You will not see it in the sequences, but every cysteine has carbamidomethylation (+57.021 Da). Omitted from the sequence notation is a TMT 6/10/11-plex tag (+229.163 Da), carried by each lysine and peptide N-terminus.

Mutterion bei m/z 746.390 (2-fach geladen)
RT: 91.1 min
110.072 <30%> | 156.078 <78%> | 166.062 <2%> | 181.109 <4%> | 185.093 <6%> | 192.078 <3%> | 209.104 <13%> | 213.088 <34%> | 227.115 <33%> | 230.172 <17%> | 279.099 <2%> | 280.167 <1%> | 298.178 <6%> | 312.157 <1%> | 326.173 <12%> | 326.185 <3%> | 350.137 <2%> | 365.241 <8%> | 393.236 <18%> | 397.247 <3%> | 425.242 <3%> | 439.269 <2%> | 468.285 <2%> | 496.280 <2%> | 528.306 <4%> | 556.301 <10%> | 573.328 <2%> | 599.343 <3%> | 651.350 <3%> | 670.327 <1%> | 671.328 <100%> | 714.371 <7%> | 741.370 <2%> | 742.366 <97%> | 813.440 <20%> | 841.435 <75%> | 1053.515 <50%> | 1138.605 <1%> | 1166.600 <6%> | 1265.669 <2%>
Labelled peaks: y1 = 156.078, y2 = 227.115, y3 = 326.185, y4 = 439.269, y6 = 651.350, b1 = 393.236, b2 = 556.301, b3 = 671.328, b4 = 742.366, b5 = 841.435, b7 = 1053.515, b8 = 1166.600, b9 = 1265.669, y2-H2O = 209.104, a1 = 365.241, a2 = 528.306, a4 = 714.371, a5 = 813.440, a8 = 1138.605, internal PD-CO = 185.093, internal PD = 213.088, internal YD = 279.099, internal VPD = 312.157, internal PDI = 326.173, internal YDA = 350.137, internal VPDI = 425.242, internal PDIVA = 496.280, imm. H = 110.072, whole tag = 230.172
Proposed sequence: YYDAVPDIVAH - secure, 99%
PTMs: only the fixed ones; Intensity explained: 96%; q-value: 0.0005; Organism: Desulfitobacterium hafniense; Cleavage: one end was not made by the enzyme; Order not fixed by the main ion series: P6-D7

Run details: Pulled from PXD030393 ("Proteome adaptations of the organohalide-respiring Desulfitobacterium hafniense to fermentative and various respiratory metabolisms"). The sample was taken from Desulfitobacterium hafniense DCB-2. Digestion enzyme: trypsin. The spectra come from Orbitrap Fusion Lumos, and fragmentation was by HCD.